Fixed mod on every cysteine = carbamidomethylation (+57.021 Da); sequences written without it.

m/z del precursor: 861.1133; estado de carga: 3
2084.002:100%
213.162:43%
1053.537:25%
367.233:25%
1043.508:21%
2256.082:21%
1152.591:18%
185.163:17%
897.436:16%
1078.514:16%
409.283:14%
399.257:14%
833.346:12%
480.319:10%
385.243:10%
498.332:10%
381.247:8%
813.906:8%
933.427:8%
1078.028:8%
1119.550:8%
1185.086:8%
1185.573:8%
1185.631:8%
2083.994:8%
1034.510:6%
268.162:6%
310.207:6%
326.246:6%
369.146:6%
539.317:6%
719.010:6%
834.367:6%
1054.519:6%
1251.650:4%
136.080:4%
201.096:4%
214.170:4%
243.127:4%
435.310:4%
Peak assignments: 539.317 y4 | 897.436 y7 | 1053.537 y9 | 1152.591 y10 | 1251.650 y11 | 813.906 y14++ | 2084.002 y19 | 1078.028 y20++ | 2256.082 y21 | 1185.086 y22++ | 213.162 b2 | 326.246 b3 | 498.332 b5 | 1119.550 y21-H2O++ | 409.283 b4-H2O | 480.319 b5-H2O | 185.163 a2
Matches:
1. VIITAPSSDAPMFVVGVNEDKYTK | 0.90
Mods: none; Formula: C116H185N27O37S; Precursor mass error: +1.4 ppm; Order not shown by the fragments: V1-I2, P6-A10, P11-F13, G16-V17, N18-D20, K21-K24

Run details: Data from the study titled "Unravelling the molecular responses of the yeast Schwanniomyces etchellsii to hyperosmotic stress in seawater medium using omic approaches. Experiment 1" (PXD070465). Conditions of this sample: organism: Schwanniomyces etchellsii; strain: CECT 11406; material: yeast cells. Protein digestion was performed with trypsin. The mass spectrometer was TripleTOF 6600+.